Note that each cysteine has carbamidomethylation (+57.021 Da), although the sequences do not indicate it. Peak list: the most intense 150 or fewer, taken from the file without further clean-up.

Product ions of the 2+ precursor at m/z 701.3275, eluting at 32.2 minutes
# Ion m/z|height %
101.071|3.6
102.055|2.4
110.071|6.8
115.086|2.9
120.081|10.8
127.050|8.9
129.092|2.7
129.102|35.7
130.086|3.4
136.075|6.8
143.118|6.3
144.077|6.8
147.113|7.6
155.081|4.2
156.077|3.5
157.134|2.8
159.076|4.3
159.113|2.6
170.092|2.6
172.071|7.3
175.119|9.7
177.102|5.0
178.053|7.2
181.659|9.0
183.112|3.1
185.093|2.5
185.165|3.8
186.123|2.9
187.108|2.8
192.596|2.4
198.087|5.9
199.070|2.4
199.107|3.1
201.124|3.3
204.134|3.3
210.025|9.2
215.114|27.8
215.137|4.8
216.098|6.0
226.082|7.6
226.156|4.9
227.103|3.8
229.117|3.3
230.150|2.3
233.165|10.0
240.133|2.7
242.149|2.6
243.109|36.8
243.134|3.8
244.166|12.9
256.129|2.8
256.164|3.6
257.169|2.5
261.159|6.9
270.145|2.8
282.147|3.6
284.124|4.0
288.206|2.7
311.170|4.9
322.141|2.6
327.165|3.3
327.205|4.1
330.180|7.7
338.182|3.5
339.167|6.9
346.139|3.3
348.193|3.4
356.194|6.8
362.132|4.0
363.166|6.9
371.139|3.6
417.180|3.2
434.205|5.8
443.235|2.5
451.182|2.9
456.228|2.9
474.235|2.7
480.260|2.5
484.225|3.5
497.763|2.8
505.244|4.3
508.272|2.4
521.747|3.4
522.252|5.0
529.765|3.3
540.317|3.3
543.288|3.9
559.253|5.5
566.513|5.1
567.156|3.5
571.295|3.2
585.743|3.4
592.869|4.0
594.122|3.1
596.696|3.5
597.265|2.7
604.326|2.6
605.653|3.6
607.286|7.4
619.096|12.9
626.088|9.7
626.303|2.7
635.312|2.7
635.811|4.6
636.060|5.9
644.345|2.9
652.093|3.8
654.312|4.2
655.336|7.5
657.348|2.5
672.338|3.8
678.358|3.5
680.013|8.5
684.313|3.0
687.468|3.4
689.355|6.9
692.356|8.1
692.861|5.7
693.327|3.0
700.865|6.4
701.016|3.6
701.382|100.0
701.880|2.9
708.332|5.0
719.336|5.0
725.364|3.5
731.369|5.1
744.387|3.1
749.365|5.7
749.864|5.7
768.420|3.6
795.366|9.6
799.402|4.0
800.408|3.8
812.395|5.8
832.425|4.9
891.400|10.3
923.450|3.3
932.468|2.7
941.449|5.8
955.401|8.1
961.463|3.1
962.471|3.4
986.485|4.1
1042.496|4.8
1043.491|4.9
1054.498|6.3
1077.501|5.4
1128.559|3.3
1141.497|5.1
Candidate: LFSVCSTPTM[Oxidation]SR (prob. 90%)
Molecular formula: C58H96N16O20S2
Explained intensity: 12%
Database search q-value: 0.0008
From protein: TATA element modulatory factor (Tmf1, B9EKI3)
Species: Mus musculus
Order taken from the database: L1-F2, P8-S11
Fragment ions:
Imm-F: 120.081
y_8-CH4SO: 891.400
a_2: 233.165
y_1: 175.119
b_7: 795.366
y_8: 955.401
b_3-H2O: 330.180
b_5: 607.286
b_2: 261.159
y_10-CH4SO: 1077.501
y_10: 1141.497
y_7-CH4SO: 731.369
y_6: 708.332
y_5-CH4SO: 543.288
b_3: 348.193

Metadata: Sample: Mus musculus. Sample conditions: material: keratinocytes; genotype: Cre-inducible TurboID-MAP3K1 transgenic. The sample was digested using trypsin. The mass spectrometer used was Orbitrap Eclipse, with HCD as the fragmentation method.